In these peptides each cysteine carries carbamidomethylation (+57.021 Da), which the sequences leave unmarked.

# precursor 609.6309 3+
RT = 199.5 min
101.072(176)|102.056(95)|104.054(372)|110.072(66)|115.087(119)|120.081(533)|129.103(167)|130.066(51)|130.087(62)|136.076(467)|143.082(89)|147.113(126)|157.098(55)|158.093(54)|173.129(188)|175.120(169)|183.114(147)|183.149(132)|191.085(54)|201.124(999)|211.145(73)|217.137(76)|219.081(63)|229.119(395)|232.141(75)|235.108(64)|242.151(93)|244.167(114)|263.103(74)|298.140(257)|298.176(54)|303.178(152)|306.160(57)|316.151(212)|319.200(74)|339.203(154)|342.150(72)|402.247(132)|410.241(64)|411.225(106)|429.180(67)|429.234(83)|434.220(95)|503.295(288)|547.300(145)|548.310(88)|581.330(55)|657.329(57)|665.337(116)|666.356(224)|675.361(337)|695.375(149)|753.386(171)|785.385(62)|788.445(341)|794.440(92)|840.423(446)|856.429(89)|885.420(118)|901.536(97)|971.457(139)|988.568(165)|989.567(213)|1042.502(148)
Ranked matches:
- EVMSPLQAMSSYTVAGR - high, 99%
Mods: none
Chemical formula: C77H127N21O26S2
Calculated mass: 1825.8703 Da
Explained intensity: 54%
Cleavages seen: 12 of 16
Taxon: Homo sapiens
Precursor neutral mass: 1825.871 Da
Order not shown by the fragments: E1-V2, M3-L6
Peak annotations: Q immonium at 101.07; a1 at 102.06; M immonium at 104.05; Y immonium at 136.08; y1-NH3 at 158.09; y1 at 175.12; internal PL-CO at 183.15; internal MS-CO at 191.09; a2 at 201.12; internal PL at 211.15; internal MS at 219.08; b2 at 229.12; y2 at 232.14; internal LQ at 242.15; internal SPL at 298.18; y3 at 303.18; internal PLQ at 339.20; b3-H2O at 342.15; y4 at 402.25; internal PLQA at 410.24; b4-H2O at 429.18; y5 at 503.30; b6 at 657.33; y6 at 666.36; y7 at 753.39; b7 at 785.39; y8 at 840.42; b8 at 856.43; y9 at 971.46; y10 at 1042.50

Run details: The specimen is from Homo sapiens. Conditions of this sample: material: cell line; strain: IGROV1. Enzyme: trypsin. Dissociation method: HCD.